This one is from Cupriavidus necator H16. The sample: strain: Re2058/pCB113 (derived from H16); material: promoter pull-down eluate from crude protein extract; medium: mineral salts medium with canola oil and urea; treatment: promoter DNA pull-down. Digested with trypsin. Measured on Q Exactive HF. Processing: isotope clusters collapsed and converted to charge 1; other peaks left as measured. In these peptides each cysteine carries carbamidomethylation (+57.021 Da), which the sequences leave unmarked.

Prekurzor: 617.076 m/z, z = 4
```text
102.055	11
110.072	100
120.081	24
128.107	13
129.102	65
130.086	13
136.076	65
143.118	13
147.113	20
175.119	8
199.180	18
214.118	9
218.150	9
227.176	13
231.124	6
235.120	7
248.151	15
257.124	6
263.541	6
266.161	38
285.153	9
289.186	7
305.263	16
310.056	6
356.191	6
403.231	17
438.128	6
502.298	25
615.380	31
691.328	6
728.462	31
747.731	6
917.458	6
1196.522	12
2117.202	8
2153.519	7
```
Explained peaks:
| m/z | ion |
|---|---|
| 102.055 | imm. E |
| 110.072 | imm. H |
| 120.081 | imm. F |
| 129.102 | y1-H2O |
| 130.086 | y1-NH3 |
| 136.076 | imm. Y |
| 147.113 | y1 |
| 199.180 | int(II-CO) |
| 214.118 | int(VN) |
| 218.150 | y2 |
| 227.176 | int(II) |
| 235.120 | int(PH) |
| 248.151 | b2-H2O |
| 257.124 | int(NAA) |
| 266.161 | b2 |
| 285.153 | int(VNA) |
| 289.186 | y3 |
| 356.191 | int(VNAA) |
| 403.231 | y4 |
| 502.298 | y5 |
| 615.380 | y6 |
| 728.462 | y7 |
Likeliest peptide: HKPEFTPHVDTGDYIIIVNAAK
Posterior probability: 90%
PTMs: none | Calculated monoisotopic mass: 2464.2751 Da | Intensity explained: 82% | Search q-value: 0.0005 | Protein: Large ribosomal subunit protein uL13 (rplM, Q0KED9) | Taxon: Cupriavidus necator | Order not shown by the fragments: H1-K2, P3-I15